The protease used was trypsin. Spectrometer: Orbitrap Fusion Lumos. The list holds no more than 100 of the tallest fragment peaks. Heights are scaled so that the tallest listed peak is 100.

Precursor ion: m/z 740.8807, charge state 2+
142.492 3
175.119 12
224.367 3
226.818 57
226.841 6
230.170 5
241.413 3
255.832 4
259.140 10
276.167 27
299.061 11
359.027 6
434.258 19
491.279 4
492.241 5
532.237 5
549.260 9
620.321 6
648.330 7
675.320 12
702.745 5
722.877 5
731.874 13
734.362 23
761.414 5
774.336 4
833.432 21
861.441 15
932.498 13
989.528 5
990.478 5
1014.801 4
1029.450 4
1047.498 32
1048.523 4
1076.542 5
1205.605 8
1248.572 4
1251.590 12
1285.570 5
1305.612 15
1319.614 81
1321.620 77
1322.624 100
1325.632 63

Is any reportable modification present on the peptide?
Yep: a TMTpro tag on the N-terminus.

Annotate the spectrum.
y1 (175.119), y2-17 (259.140), y2 (276.167), b1 (434.258), b2 (491.279), y4 (492.241), y5-17 (532.237), y5 (549.260), b3 (620.321), y6 (648.330), prec-18(2+) (731.874), b4 (734.362), b5 (833.432), y8 (861.441), b6 (932.498), b7 (989.528), y9 (990.478), y10 (1047.498), b8 (1076.542), b9 (1205.605)

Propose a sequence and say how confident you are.
(tmtpro)-EGENVVGSETR, 0.99

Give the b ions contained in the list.
b1, b2, b3, b4, b5, b6, b7, b8 and b9.

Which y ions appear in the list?
y1, y2, y4, y5, y6, y8, y9 and y10.